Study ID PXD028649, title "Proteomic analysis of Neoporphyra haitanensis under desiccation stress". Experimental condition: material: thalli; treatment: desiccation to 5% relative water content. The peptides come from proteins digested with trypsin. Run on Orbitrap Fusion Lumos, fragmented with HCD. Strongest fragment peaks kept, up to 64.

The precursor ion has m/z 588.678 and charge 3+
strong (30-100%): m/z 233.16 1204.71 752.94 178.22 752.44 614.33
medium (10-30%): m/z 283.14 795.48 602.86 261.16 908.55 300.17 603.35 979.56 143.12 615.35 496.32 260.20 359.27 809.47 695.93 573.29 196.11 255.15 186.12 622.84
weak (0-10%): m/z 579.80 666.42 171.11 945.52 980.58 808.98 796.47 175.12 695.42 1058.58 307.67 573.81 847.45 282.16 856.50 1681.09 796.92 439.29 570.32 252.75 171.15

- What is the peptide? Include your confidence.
  FINGKPQAIEAVHVIK (prob. 99%)

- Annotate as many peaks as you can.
  y2+ 260.20, y3+ 359.27, y4+ 496.32, y6+ 666.42, y7+ 795.48, y8+ 908.55, y11+ 1204.71, y11++ 602.86, y13++ 695.42, y14++ 752.44, y15++ 808.98, b2+ 261.16, b15++ 809.47, a2+ 233.16, internal AV-CO 143.12, internal AV 171.11, internal GK 186.12, internal NGK 300.17, y14++ iso1 752.94

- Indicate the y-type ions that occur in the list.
  y2, y3, y4, y6, y7, y8, y11, y13, y14 and y15.

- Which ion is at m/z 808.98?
  That peak, m/z 808.98, is y15++: the last 15 residues (INGKPQAIEAVHVIK), charge 2+.

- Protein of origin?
  Photosystem II reaction center Psb28 protein (psb28, Q1XDE0, Pyropia yezoensis), residues 72 to 87 (other genes whose proteins hold it: 1).